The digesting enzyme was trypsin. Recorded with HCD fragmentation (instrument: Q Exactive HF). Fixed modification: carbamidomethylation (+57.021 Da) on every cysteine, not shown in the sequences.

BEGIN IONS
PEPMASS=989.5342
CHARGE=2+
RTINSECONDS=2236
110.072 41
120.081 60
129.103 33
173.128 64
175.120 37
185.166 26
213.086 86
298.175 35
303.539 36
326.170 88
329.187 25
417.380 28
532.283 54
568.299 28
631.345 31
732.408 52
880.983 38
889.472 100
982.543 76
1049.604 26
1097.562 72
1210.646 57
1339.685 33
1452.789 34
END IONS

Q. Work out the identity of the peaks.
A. 175.120 is y1+ +R | 532.283 is y5+ | 631.345 is y6+ +V | 732.408 is y7+ +T | 982.543 is y9+ +HL | 1097.562 is y10+ +D | 1210.646 is y11+ +L | 1339.685 is y12+ +E | 1452.789 is y13+ +L | 889.472 is y16++ +PDI | 298.175 is b3+ +SIP | 173.128 is a2+ | 213.086 is internal PD | 326.170 is internal IPD | 568.299 is internal PDILE | 110.072 is immonium H

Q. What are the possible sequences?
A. SIPDILELDHLTVSGNVR (0.99)